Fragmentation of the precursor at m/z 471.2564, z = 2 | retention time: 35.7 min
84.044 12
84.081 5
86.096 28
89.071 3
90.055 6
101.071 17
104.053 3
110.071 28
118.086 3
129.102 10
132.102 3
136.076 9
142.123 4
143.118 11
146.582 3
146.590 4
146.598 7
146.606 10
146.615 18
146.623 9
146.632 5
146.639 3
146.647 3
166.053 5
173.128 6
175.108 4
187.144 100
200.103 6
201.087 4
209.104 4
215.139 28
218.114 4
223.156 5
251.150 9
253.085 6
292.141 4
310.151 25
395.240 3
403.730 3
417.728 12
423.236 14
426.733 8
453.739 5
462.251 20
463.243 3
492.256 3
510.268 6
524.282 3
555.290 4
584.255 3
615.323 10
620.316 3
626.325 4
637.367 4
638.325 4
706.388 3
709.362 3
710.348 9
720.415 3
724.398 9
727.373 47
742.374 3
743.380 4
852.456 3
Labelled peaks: 90.06 [y1 +A] | 218.11 [y2 +Q] | 555.29 [y5 +HLS] | 626.33 [y6 +A] | 727.37 [y7 +T] | 215.14 [b2 +TL] | 524.28 [b5 +TAH] | 637.37 [b6 +L] | 724.40 [b7 +S] | 852.46 [b8 +Q] | 426.73 [b8²⁺] | 200.10 [y2-H2O] | 201.09 [y2-NH3] | 709.36 [y7-H2O] | 710.35 [y7-NH3] | 706.39 [b7-H2O] | 417.73 [b8-H2O²⁺] | 187.14 [a2] | 462.25 [p-H2O²⁺] | 209.10 [int(AH)] | 223.16 [int(HL-CO)] | 251.15 [int(HL)] | 292.14 [int(TAH-H2O)] | 310.15 [int(TAH)] | 423.24 [int(LTAH)] | 84.04 [imm Q-NH3] | 86.10 [imm L/I] | 101.07 [imm Q] | 110.07 [imm H]
Proposed peptides:
#1 TLTAHLSQA (confident)
Formula: C40H68N12O14; Theoretical neutral mass: 940.4978 Da; Intensity explained: 70%; Protein: Nuclear pore complex protein Nup205 (NUP205, Q92621); Protein positions: 1341-1349; Protein's organism: Homo sapiens; Neutral mass: 940.498 Da

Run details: The material is from Homo sapiens. Experimental condition: run type: fraction series; strain: SK-N-MC expressing HLA-A*02:01; material: cells; health: Ewing sarcoma; treatment: interferon gamma; dose: 100 IU/mL; time: 24 h; extract: HLA class I peptides (bb7.2 immunoprecipitation); fraction: 3. No protease was added before measurement. Instrument = Orbitrap Fusion; fragmentation = HCD.